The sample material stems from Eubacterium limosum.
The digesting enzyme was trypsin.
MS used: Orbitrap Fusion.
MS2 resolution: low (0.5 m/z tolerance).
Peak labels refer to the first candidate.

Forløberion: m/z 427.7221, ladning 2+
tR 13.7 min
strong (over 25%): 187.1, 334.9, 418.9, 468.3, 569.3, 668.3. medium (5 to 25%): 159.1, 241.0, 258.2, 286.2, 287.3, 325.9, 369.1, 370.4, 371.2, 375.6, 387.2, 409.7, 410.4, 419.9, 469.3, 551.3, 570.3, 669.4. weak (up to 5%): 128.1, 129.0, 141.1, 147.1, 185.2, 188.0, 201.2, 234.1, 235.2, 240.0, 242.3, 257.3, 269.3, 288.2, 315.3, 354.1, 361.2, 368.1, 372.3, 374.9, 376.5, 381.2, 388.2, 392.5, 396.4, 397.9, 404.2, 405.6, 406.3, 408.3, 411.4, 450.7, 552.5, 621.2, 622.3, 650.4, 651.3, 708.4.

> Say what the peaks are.
y1 +K at 147.1 | y2 +S at 234.1 | y3 +H at 371.2 | y4 +P at 468.3 | y5 +T at 569.3 | y6 +V at 668.3 | y6++ at 334.9 | y7++ +A at 370.4 | b2 +DA at 187.1 | b3 +V at 286.2 | b4 +T at 387.2 | b7 +PHS at 708.4 | y5-H2O at 551.3 | y6-H2O at 650.4 | a2 at 159.1 | a3 at 258.2 | precursor-H2O++ at 418.9 | y3 13C at 372.3 | b4 13C at 388.2 | y4 13C at 469.3 | y5-H2O 13C at 552.5 | y5 13C at 570.3 | y6-H2O 13C at 651.3 | y6 13C at 669.4

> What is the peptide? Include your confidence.
1. DAVTPHSK (99%)

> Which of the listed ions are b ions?
b2, b3, b4 and b7.

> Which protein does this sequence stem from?
Cystathionine gamma-synthase (B2M23_08265, A0AAC9QTQ4), residues 129 to 136; it is shared, with other genes numbering 1.

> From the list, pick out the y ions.
y1, y2, y3, y4, y5, y6 and y7.